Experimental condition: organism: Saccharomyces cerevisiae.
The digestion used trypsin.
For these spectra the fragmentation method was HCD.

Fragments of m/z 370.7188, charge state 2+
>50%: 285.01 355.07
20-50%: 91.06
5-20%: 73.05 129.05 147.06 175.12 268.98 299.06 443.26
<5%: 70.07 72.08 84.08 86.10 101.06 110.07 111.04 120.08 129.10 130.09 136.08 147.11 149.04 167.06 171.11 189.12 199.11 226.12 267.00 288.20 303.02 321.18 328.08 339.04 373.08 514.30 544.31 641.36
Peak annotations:
* 147.11 = y1
* 443.26 = y4
* 544.31 = y5
* 641.36 = y6
* 321.18 = y6 2+
* 129.10 = y1-H2O
* 130.09 = y1-NH3
* 70.07 = immonium P
* 72.08 = immonium V
* 84.08 = immonium K-NH3
Best candidate: VPTPQAK
Match confidence: 90%
Modified residues: none
Molecular formula: C33H57N9O10
Calculated mass: 739.4228 Da
Mass error: +0.3 ppm
Bonds covered: 4 of 6
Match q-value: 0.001
Measured neutral mass: 739.423 Da